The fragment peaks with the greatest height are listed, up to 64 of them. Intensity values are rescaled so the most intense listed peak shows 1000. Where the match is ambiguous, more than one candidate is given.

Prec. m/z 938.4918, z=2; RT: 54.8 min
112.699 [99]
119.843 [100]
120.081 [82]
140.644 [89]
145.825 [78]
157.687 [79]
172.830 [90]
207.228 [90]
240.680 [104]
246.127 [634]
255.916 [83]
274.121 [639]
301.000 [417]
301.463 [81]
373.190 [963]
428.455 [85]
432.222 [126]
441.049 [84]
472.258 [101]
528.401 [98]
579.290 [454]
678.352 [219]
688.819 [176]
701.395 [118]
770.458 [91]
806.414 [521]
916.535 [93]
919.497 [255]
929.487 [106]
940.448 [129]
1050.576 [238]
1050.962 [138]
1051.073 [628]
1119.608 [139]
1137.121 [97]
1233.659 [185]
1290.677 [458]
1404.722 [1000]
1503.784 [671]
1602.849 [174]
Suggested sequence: unknown
Precursor neutral mass: 1874.969 Da

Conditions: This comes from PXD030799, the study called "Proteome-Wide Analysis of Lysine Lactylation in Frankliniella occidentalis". The sample was obtained from Frankliniella sp. BIOUG14947-G11. Proteins were subjected to digestion with trypsin. These are HCD spectra acquired on Q Exactive HF.